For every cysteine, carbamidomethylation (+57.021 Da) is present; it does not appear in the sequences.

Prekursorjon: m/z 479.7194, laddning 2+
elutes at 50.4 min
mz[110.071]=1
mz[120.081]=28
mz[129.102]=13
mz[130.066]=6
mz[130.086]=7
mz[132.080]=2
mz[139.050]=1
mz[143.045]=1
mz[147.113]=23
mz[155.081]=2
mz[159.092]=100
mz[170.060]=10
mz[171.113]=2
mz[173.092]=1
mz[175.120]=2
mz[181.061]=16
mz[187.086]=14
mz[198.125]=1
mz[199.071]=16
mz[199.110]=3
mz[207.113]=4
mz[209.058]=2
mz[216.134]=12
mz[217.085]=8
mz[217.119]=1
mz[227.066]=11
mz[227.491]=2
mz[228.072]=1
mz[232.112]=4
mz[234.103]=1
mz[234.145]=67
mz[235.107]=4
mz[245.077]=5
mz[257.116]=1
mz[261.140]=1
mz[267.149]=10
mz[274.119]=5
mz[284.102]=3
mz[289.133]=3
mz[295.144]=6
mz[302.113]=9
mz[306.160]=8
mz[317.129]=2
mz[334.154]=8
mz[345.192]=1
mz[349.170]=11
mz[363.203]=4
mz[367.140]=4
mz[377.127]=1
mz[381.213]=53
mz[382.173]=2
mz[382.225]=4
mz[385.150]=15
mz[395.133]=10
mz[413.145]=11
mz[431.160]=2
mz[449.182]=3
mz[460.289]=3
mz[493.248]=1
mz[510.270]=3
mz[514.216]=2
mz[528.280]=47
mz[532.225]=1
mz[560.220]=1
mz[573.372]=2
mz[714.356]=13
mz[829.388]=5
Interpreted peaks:
120.081 → immonium F
129.102 → y1-H2O
130.086 → y1-NH3
147.113 → y1
159.092 → immonium W
207.113 → FS-CO internal
216.134 → y2-H2O
217.085 → a2
217.119 → y2-NH3
227.066 → b2-H2O
234.145 → y2
235.107 → FS internal
245.077 → b2
267.149 → FF-CO internal
274.119 → DW-CO internal
295.144 → FF internal
302.113 → DW internal
306.160 → WF-CO internal
334.154 → WF internal
349.170 → y5-NH3++
363.203 → y3-H2O
381.213 → y3
382.173 → FFS internal
413.145 → b3-H2O
431.160 → b3
449.182 → DWF internal
510.270 → y4-H2O
528.280 → y4
714.356 → y5
829.388 → y6
Top candidate: EDWFFSK
How sure: near certain
Not ruled out: none in contention
Chemical formula: C47H59N9O13
Calculated monoisotopic mass: 957.4232 Da
Error: +1.1 ppm
Intensity explained: 77%
Specificity: one end was not made by the enzyme

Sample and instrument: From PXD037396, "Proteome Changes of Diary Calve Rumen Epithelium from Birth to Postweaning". Material from Bos taurus was analysed. Experimental condition: strain: Holstein; material: rumen epithelium. Protease for the digest: trypsin. Instrument = Q Exactive HF; fragmentation = HCD.